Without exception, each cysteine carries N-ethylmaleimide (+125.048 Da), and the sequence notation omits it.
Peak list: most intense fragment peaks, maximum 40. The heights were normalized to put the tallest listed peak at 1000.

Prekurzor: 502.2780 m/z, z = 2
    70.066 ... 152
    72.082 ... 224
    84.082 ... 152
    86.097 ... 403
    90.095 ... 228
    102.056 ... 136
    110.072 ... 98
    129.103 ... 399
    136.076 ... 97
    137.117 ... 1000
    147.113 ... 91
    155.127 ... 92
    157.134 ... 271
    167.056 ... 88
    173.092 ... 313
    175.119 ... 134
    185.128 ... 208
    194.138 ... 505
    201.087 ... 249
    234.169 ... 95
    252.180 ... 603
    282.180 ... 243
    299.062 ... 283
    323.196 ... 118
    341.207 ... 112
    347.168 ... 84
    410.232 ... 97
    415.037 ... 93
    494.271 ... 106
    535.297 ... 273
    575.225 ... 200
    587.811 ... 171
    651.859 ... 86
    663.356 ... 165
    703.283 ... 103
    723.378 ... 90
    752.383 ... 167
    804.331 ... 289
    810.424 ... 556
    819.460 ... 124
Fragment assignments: 155.127 -> y1+ +K(+8.01) | 252.180 -> y2+ +P | 535.297 -> y5+ +GPE | 663.356 -> y6+ +Q | 810.424 -> y7+ +F | 194.138 -> b2+ +GK(+8.01) | 341.207 -> b3+ +F | 752.383 -> b7+ | 137.117 -> y1-H2O+ | 234.169 -> y2-H2O+ | 323.196 -> b3-H2O+ | 70.066 -> imm. P | 102.056 -> imm. E
Interpretation: GK(+8.01)FQGPEPK(+8.01)
Conf.: fairly high, 90%
Other possibilities: none in contention
Monoisotopic mass: 1002.5469 Da | Mass error: -5.5 ppm | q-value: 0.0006 | Protein: LD08195p (Unc-76, Q9W525) | Observed mass: 1002.541 Da | Order taken from the database: G1-K2, G5-E7

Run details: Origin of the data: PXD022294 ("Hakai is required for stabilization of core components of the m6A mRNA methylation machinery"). Sample source (organism): Drosophila melanogaster. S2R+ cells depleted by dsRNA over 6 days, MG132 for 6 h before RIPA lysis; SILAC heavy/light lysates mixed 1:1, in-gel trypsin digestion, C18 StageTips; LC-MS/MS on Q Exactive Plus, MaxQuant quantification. The sample: strain: S2R+; material: cells; silac mix: Hakai knockdown (heavy) vs lacZ control knockdown (light), forward. Digestion of the proteins employed trypsin. Spectra were acquired by HCD fragmentation; the instrument was Q Exactive Plus.